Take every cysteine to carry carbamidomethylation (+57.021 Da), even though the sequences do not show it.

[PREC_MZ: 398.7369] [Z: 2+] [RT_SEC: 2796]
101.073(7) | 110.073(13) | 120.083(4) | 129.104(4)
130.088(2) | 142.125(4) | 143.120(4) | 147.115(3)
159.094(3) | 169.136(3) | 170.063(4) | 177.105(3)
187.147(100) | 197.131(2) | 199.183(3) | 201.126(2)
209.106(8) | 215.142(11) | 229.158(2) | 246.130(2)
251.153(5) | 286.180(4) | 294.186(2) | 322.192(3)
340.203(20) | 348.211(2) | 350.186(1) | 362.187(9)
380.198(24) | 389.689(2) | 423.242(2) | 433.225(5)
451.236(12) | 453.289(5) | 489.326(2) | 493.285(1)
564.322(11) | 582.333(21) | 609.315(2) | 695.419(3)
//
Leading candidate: TIELHAL
Est. probability: 45%
Competing matches: TIEIHAL (prob. 45%)
Leucine and isoleucine cannot be told apart here.
Neutral mass: 795.459 Da
Ions assigned (top candidate):
ion	m/z
a2	187.147
ELH internal	380.198
y5	582.333
y3	340.203
H immonium	110.073
ELHA internal	451.236
y5-H2O	564.322
b2	215.142
ELH-H2O internal	362.187
HA internal	209.106
y4	453.289
LH internal	251.153
y6	695.419
y3-H2O	322.192
y6++	348.211
b2-H2O	197.131
IELH internal	493.285

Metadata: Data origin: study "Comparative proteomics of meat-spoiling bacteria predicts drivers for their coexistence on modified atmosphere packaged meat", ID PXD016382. Experimental condition: material: bacterial cells; medium: meat simulation medium; time: exponential growth phase. Digested with trypsin. Spectra from Q Exactive HF-X, fragmentation method HCD.